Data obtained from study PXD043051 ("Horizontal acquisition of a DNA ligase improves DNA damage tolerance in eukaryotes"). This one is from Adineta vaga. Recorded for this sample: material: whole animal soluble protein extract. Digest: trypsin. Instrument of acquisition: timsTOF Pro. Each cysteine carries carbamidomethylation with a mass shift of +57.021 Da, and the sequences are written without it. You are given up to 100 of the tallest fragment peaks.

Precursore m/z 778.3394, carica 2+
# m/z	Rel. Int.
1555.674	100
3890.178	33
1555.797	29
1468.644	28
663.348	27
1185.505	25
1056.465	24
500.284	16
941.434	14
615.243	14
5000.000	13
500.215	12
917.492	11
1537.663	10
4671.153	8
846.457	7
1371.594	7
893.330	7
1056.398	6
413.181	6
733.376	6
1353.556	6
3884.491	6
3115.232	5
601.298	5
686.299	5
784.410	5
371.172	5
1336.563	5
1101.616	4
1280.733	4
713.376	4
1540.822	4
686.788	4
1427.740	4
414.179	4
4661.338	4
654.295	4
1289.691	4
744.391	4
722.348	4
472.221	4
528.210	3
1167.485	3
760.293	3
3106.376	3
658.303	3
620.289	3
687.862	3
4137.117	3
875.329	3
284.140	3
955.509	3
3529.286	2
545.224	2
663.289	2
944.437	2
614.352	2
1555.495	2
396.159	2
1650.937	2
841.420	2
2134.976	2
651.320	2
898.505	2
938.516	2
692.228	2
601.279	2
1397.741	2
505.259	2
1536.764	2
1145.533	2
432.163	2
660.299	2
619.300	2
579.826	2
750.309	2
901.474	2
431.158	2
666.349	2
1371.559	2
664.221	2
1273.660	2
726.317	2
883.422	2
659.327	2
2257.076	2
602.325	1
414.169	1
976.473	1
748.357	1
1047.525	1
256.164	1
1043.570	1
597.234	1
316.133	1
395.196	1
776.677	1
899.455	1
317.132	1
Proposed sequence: SPWEDYDYPLDR 99%
Modified residues: none; Elemental formula: C71H94N16O24; Precursor error: +1.0 ppm; Matched intensity: 52%; Backbone bonds with an ion: 7 of 11; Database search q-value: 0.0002; Neutral mass: 1554.664 Da; Order not fixed by the main ion series: Y6-D7, P9-R12
Identified fragments: [(1555.674, "parent"), (1468.644, "y11"), (663.348, "y5"), (1185.505, "y9"), (1056.465, "y8"), (500.284, "y4"), (941.434, "y7"), (615.243, "b5"), (500.215, "b4"), (1371.594, "y10"), (893.330, "b7"), (1056.398, "b8"), (413.181, "int PWE"), (686.299, "y10(2+)"), (371.172, "b3"), (472.221, "a4"), (528.210, "int PWED"), (1167.485, "y9-H2O"), (760.293, "b6-H2O"), (875.329, "b7-H2O"), (431.158, "int WED"), (726.317, "y11-NH3(2+)"), (597.234, "b5-H2O")]